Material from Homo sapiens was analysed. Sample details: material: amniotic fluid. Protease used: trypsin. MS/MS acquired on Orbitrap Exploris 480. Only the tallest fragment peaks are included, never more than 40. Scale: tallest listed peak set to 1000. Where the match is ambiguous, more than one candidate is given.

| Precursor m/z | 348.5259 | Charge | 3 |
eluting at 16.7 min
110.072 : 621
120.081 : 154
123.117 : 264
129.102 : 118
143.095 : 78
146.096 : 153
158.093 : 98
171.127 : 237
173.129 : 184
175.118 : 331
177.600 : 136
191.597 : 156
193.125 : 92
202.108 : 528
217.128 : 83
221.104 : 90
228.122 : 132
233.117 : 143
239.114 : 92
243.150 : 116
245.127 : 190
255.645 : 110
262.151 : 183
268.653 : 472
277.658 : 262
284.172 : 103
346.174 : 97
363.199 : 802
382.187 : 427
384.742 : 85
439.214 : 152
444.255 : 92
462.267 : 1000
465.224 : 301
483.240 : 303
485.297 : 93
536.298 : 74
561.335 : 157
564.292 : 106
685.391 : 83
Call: [Delta:H(2)C(2)]-FAHTVVTSR
P(correct): 85%
Runners-up: none in contention
Calculated monoisotopic mass: 1042.5560 Da; Error: -0.1 ppm; Intensity explained: 58%; Bond coverage: 7 of 8; Organism: Homo sapiens; Observed mass: 1042.556 Da; Order taken from the database: F1-A2
Ions assigned:
- imm(H), 110.072
- imm(F), 120.081
- a1, 146.096
- y1-17, 158.093
- y1, 175.118
- b3(2+), 191.597
- internal HT-18, 221.104
- b4-18(2+), 233.117
- internal HT, 239.114
- b2, 245.127
- y2, 262.151
- y3-17, 346.174
- y3, 363.199
- b3, 382.187
- y4-18, 444.255
- y4, 462.267
- b4-18, 465.224
- y5, 561.335
- b5-18, 564.292